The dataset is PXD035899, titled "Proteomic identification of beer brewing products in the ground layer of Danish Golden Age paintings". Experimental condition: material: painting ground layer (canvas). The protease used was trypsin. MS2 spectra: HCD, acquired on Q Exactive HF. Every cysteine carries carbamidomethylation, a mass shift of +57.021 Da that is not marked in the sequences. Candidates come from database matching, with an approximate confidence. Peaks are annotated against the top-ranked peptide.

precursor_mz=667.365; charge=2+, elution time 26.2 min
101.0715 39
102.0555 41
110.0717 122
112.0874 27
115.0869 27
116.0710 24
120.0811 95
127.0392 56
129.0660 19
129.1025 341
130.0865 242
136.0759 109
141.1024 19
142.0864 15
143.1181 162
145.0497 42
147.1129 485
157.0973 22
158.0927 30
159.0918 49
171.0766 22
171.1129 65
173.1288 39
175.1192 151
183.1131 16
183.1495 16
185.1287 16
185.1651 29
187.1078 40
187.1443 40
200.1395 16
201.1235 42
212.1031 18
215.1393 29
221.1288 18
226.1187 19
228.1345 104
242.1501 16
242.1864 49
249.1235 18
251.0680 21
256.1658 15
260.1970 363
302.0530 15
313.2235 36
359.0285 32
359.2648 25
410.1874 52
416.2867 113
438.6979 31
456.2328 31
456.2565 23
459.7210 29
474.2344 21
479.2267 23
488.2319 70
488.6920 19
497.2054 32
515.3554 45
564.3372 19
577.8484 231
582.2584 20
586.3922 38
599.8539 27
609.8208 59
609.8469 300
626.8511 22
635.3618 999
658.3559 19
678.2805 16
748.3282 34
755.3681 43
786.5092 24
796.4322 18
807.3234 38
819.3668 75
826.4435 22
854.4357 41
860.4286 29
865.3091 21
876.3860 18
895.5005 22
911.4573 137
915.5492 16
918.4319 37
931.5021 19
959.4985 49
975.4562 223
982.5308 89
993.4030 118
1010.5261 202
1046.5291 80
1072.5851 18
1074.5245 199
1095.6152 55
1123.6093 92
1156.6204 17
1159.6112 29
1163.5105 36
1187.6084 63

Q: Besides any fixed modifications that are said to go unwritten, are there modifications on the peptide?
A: Yes - oxidation on M2 and deamidation on Q4.

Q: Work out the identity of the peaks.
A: 112.0874 -> R-NH3 immonium; 129.1025 -> y1-H2O; 130.0865 -> y1-NH3; 147.1129 -> y1; 228.1345 -> internal-AVG; 242.1864 -> y2-H2O; 256.1658 -> internal-VGV; 260.1970 -> y2; 359.2648 -> y3; 410.1874 -> b7^2; 416.2867 -> y4; 459.7210 -> b8^2; 479.2267 -> b9-H2O^2; 488.2319 -> b9^2; 515.3554 -> y5; 577.8484 -> y11-CH4SO^2; 586.3922 -> y6; 609.8469 -> y11^2; 635.3618 -> precursor-CH4SO^2; 658.3559 -> precursor-H2O^2; 748.3282 -> b6; 755.3681 -> b7-CH4SO; 786.5092 -> y8; 819.3668 -> b7; 854.4357 -> b8-CH4SO; 911.4573 -> b9-CH4SO; 915.5492 -> y9; 918.4319 -> b8; 975.4562 -> b9; 1010.5261 -> b10-CH4SO; 1046.5291 -> a10; 1074.5245 -> b10; 1123.6093 -> b11-CH4SO; 1159.6112 -> a11; 1187.6084 -> b11

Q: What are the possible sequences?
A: DM(+15.99)RQ(+0.98)TVAVGVIK
Est. probability: 0.99
Could also be: none found

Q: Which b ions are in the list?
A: b6, b7, b8, b9, b10 and b11.

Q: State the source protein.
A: Elongation factor 1-alpha (TEF1, Q03033, Triticum aestivum), residues 416 to 427 (not unique: other genes encoding it, 23).

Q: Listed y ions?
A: y1, y2, y3, y4, y5, y6, y8, y9 and y11.